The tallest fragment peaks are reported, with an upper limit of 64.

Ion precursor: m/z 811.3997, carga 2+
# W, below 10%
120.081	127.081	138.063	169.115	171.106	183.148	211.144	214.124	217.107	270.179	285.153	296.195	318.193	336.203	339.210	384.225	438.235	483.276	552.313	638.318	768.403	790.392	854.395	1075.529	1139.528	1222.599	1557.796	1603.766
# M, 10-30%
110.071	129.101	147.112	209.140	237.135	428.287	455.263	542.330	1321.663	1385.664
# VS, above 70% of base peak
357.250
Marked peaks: 147.112: y1 +K | 638.318: y6 | 854.395: y8 +TD | 1139.528: y11 +GEV | 1385.664: y13 +VF | 237.135: b2 +HV | 336.203: b3 +V | 483.276: b4 +F | 768.403: b7 +GEV | 129.101: y1-H2O | 790.392: y8-CH4SO | 1075.529: y11-CH4SO | 1222.599: y12-CH4SO | 1321.663: y13-CH4SO | 318.193: b3-H2O | 209.140: a2 | 110.071: immonium H | 120.081: immonium F
Potential peptides: {"HVVFGEVTDGM(ox)STVK": "90%"}
Formula: C70H112N18O24S | Calculated mass: 1620.7818 Da | Precursor mass error: +1.9 ppm | Intensity explained: 40% | Bonds covered: 6 of 14 | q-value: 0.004

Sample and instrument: The protease here was trypsin.